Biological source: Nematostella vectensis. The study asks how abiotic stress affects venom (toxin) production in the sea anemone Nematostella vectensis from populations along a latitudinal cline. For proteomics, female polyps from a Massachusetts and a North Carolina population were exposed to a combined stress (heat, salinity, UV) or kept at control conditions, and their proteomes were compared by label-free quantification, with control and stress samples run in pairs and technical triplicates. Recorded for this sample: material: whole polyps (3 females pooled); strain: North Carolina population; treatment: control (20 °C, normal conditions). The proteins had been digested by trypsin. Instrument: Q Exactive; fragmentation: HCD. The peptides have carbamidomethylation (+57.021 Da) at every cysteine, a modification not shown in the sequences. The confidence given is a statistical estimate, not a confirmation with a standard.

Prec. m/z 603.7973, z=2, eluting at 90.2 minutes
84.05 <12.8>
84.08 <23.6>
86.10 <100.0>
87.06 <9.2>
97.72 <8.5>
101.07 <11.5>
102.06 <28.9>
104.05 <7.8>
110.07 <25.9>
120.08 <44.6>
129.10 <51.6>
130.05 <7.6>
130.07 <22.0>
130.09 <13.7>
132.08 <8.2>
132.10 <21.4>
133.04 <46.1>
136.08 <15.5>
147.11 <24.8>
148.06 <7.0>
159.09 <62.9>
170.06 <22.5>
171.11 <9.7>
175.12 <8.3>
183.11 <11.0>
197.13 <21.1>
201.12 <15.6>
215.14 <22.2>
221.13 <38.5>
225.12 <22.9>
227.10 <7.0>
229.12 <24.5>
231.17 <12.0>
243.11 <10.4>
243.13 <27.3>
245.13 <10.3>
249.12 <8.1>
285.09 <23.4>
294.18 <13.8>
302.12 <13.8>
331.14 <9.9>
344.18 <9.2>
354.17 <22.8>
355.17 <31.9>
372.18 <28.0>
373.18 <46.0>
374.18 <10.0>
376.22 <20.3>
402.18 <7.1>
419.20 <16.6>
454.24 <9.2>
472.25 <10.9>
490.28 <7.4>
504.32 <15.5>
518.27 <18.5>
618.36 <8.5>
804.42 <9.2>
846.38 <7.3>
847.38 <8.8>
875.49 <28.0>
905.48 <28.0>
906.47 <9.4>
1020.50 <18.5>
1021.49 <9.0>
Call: WDTGENPIFK 99%
Molecular formula: C56H79N13O17
Monoisotopic mass: 1205.5717 Da
Stretches of unproven order: G4-E5, P7-I8
Peak assignments: 147.11 y1 +K, 294.18 y2 +F, 504.32 y4 +PI, 618.36 y5 +N, 804.42 y7 +GE, 905.48 y8 +T, 1020.50 y9 +D, 302.12 b2 +WD, 129.10 y1-H2O, 130.09 y1-NH3, 84.05 Imm-E-H2O, 84.08 Imm-K-NH3, 86.10 Imm-L/I, 87.06 Imm-N, 102.06 Imm-E, 120.08 Imm-F, 159.09 Imm-W